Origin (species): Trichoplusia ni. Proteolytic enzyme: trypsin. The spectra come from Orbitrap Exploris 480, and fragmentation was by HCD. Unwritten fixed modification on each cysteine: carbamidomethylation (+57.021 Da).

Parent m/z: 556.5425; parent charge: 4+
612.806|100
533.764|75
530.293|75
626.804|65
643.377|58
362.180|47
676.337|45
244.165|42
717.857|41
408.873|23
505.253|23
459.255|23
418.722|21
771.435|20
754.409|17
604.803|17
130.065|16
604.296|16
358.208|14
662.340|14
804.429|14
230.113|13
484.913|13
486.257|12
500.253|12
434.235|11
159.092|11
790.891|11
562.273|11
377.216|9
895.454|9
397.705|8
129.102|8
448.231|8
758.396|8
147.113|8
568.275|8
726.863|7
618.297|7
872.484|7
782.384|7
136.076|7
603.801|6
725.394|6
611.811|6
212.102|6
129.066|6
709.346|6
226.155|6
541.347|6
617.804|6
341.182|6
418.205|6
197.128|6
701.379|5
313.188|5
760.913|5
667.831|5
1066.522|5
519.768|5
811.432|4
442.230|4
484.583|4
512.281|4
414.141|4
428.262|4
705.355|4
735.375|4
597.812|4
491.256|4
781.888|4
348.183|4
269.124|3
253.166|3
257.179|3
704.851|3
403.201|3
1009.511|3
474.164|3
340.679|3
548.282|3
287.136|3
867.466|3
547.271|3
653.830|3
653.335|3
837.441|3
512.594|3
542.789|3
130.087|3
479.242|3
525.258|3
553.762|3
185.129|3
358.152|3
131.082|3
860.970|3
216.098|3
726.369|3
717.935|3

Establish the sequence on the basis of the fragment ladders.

In neutral form, the 4+ precursor at m/z 556.5425 has a mass of 2222.141 Da.

y-ion series, C-terminus onward, starting at 19.018 (water plus a proton):
y1 147.113: +128.095 = K
y2 244.165: +97.052 = P
y3 358.208: +114.043 = N
y4 459.255: +101.047 = T
y5 530.293: +71.038 = A
y6 643.377: +113.084 = L/I
y7 771.435: +128.058 = Q
y8 872.484: +101.049 = T
Spacing between the final y ion and MH+: 1350.66 = a gap of unknown composition

The b ladder begins at 1.007 (a proton) and is read from the N-terminus:
b 428.262: +427.255 = a gap of unknown composition
b 541.347: +113.085 = L/I
b 701.379: +160.032 = C(+57.02)
b 758.396: +57.017 = G
b 895.454: +137.058 = H
b 1066.522: +171.068 = a gap that may be G + N (this step gives no order)

Given the precursor mass, the b ion at 1066.522 and the y ion at 872.484 break bonds that are 285.15 apart: a gap that may be E + R, or V + W (this step gives no order)

Combined: {427.255}LCGH{171.068}{285.15}TQLATNPK. These steps give only the mass of each gap. Each L may be isoleucine.

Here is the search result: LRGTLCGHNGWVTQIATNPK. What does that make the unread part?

427.255 Da is LRGT, whose residues add up to 427.254.
171.068 Da is NG, whose residues add up to 171.064.
285.15 Da is WV, whose residues add up to 285.148.
The whole peptide comes to 2222.138 Da, against 2222.141 measured.

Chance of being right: 99%
Assigned peaks: 129.102 [y1-H2O], 130.087 [y1-NH3], 147.113 [y1], 159.092 [immonium W], 185.129 [internal IA], 212.102 [internal NP], 216.098 [internal TN], 226.155 [y2-H2O], 230.113 [internal TQ], 244.165 [y2], 253.166 [b2-NH3], 269.124 [internal ATN-H2O], 287.136 [internal ATN], 313.188 [y6-H2O++], 341.182 [y3-NH3], 358.152 [internal NGW], 358.208 [y3], 377.216 [y7-H2O++], 418.205 [b11+++], 428.262 [b4], 442.230 [y4-NH3], 448.231 [b8++], 459.255 [y4], 484.913 [b13+++], 505.253 [b9++], 512.281 [y5-H2O], 530.293 [y5], 533.764 [b10++], 541.347 [b5], 617.804 [b11-H2O++], 618.297 [b11-NH3++], 626.804 [b11++], 643.377 [y6], 667.831 [b12-NH3++], 676.337 [b12++], 701.379 [b6], 717.857 [b13-H2O++], 726.863 [b13++], 754.409 [y7-NH3], 758.396 [b7], 771.435 [y7], 781.888 [b14-H2O++], 782.384 [b14-NH3++], 790.891 [b14++], 867.466 [a8], 872.484 [y8], 895.454 [b8], 1066.522 [b10]